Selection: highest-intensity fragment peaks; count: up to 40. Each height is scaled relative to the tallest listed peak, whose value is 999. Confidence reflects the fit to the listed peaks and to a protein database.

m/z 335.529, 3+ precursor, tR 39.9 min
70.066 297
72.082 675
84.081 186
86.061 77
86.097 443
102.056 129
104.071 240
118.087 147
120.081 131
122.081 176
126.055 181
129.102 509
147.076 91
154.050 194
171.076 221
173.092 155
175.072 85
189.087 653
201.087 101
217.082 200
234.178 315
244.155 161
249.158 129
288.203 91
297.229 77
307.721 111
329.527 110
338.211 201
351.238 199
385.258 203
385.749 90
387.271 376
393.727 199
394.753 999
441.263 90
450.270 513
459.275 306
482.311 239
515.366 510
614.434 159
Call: SESSVKVRL (near certain, 99%)
Modifications: none
Formula: C42H77N13O15
Calculated monoisotopic mass: 1003.5662 Da
Matched intensity: 59%
Bond coverage: 7 of 8
From protein: Armadillo repeat-containing protein 8 (ARMC8, Q8IUR7)
Protein positions: 394-402
Species: Homo sapiens
Observed mass: 1003.565 Da
Stretches of unproven order: R8-L9
Fragment matches: 394.75 [y7++], 72.08 [V immonium], 189.09 [a2], 450.27 [y8-H2O++], 515.37 [y4], 86.10 [L/I immonium], 387.27 [y3], 459.28 [y8++], 217.08 [b2], 351.24 [y6++], 84.08 [K-NH3 immonium], 614.43 [y5], 102.06 [E immonium], 307.72 [y5++], 329.53 [p-H2O+++], 288.20 [y2], 147.08 [internal-SS-CO], 385.75 [y7-H2O++], 175.07 [internal-SS]

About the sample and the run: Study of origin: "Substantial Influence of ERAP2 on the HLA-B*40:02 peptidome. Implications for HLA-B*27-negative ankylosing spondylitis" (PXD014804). The specimen is from Homo sapiens. Recorded for this sample: strain: HMy2.C1R transfected with HLA-B*40:02; material: B lymphoblastoid cells; extract: HLA class I-bound peptides (W6/32 immunoaffinity, acid elution). The spectra come from peptides that were not subjected to protease digestion. The fragmentation method was HCD, and the measurements were made on Q Exactive.